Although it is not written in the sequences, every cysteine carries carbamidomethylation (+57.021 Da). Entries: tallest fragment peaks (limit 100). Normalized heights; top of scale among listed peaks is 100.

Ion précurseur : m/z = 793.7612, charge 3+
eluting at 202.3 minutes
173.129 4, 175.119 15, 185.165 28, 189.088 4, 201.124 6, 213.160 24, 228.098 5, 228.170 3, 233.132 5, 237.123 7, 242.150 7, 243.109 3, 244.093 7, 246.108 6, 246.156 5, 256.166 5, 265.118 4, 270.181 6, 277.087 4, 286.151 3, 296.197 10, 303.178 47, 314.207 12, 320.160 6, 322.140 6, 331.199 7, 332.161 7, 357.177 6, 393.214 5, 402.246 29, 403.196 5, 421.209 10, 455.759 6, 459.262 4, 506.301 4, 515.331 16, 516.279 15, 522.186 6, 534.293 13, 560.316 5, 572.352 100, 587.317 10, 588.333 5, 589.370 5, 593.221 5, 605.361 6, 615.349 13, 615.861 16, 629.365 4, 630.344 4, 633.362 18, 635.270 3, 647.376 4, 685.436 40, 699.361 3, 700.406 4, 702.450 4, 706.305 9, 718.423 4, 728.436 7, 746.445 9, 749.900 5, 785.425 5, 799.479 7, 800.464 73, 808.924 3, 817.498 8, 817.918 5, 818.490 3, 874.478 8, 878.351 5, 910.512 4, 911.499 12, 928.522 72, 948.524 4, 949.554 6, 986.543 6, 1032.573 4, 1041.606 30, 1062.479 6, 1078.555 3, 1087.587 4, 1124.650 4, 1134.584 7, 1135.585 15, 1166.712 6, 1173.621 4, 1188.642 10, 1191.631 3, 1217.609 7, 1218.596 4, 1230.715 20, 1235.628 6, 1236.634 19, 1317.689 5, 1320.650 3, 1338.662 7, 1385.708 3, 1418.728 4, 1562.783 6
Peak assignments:
mz,ion
175.12,y1+ +R
246.16,y2+ +A
303.18,y3+ +G
402.25,y4+ +V
515.33,y5+ +L
572.35,y6+ +G
685.44,y7+ +I
800.46,y8+ +D
928.52,y9+ +Q
1041.61,y10+ +I
1188.64,y11+ +M[Oxidation]
1317.69,y12+ +E
1418.73,y13+ +T
1562.78,y15+ +GS
213.16,b2+ +LV
314.21,b3+ +T
534.29,b5+ +YG
633.36,b6+ +V
746.45,b7+ +L
1191.63,b12+
1338.66,b13+ +M[Oxidation]
286.15,y3-NH3+
910.51,y9-H2O+
911.50,y9-NH3+
455.76,y9-H2O++
1124.65,y11-CH4SO+
296.20,b3-H2O+
459.26,b4-H2O+
516.28,b5-H2O+
615.35,b6-H2O+
728.44,b7-H2O+
799.48,b8-H2O+
1173.62,b12-H2O+
1320.65,b13-H2O+
185.17,a2+
506.30,a5+
173.13,int. VT-CO
189.09,int. ST
201.12,int. VT
228.10,int. GST-H2O
237.12,int. TY-CO
242.15,int. IQ
244.09,int. QD
246.11,int. GST
265.12,int. TY
270.18,int. GVL
277.09,int. EM[Oxidation]
320.16,int. YGV
322.14,int. TYG
357.18,int. IQD
421.21,int. VTYG
ID: LVTYGVLAGSTEM[Oxidation]IQDIGLVGAR, confident, 99%
Modified residues: oxidation on M13
Chemical formula: C104H175N27O34S
Error: +4.3 ppm
Share of listed intensity explained: 71%
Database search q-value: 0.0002
Neutral mass: 2378.262 Da
Order not fixed by the main ion series: L1-V2, Y4-G5, G9-S10

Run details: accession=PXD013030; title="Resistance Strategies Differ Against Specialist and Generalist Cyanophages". Recorded for this sample: organism: Synechococcus; treatment: cyanophage infection. The enzyme used for digestion was trypsin. Mass spectrometer: Q Exactive. Fragmentation method: HCD.